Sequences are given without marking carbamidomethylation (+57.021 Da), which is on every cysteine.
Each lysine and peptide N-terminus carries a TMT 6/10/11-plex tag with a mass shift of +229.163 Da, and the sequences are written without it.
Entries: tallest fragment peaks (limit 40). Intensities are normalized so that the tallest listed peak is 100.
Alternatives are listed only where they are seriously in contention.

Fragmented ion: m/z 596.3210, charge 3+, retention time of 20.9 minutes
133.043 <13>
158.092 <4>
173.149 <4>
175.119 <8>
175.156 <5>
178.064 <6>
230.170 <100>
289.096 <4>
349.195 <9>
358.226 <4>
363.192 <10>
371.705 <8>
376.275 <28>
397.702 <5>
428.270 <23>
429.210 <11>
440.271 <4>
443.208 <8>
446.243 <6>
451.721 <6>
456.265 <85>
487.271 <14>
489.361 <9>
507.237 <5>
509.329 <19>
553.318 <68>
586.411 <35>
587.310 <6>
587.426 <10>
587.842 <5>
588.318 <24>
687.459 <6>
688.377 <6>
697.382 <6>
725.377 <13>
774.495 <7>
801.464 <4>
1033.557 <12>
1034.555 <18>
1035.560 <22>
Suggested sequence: QETHCQSTPLK - very strong
Calculated monoisotopic mass: 1785.9449 Da
Explained intensity: 44%
Bond coverage: 10 of 10
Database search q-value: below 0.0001
From protein: Anillin (ANLN, Q9NQW6)
Precursor neutral mass: 1785.941 Da
Order taken from the database: none
Fragment annotation: 133.043 [immonium C(cam)] | 230.170 [tag ion] | 358.226 [b1] | 363.192 [b4++] | 376.275 [y1] | 443.208 [b5++] | 487.271 [b2] | 489.361 [y2] | 507.237 [b6++] | 586.411 [y3] | 588.318 [b3] | 687.459 [y4] | 697.382 [a4] | 725.377 [b4] | 774.495 [y5]

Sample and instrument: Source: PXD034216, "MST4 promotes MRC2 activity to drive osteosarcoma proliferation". Organism: Homo sapiens. Experimental condition: strain: SaOS-2; material: osteosarcoma cells; tmt mix: MST4 overexpression and empty vector control, three replicates each. Digestion enzyme: trypsin. Which instrument and fragmentation? Orbitrap Fusion and HCD.